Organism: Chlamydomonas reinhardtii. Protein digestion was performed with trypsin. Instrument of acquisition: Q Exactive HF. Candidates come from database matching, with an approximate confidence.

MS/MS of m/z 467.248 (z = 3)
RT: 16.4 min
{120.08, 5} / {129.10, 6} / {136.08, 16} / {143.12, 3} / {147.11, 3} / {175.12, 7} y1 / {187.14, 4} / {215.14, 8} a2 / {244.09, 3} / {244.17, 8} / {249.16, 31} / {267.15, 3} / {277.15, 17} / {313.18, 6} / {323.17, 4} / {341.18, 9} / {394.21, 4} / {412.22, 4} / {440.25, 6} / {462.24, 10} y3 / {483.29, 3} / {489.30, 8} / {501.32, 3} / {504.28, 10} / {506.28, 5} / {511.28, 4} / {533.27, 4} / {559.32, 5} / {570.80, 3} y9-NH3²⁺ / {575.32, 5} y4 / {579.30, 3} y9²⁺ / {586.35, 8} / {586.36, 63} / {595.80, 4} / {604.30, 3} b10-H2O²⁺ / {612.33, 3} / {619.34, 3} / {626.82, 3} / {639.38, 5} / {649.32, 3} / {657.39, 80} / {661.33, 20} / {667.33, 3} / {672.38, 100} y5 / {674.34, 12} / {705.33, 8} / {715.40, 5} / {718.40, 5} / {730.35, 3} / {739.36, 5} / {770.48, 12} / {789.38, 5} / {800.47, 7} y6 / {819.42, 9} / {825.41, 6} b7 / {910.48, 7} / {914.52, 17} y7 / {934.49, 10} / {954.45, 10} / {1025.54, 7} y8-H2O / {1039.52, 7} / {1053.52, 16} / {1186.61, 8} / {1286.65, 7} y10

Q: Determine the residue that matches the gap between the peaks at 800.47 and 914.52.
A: For a gap of 114.05, the match is asparagine (N), with residue mass 114.04.

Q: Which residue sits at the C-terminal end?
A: The residue is arginine (R).

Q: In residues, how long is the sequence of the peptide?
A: 11 amino acid residues.

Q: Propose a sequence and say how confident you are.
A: LENENKPIWTR (secure)

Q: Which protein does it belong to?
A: Heat shock protein 90C (HSP90C, Q66T67), residues 339 to 349.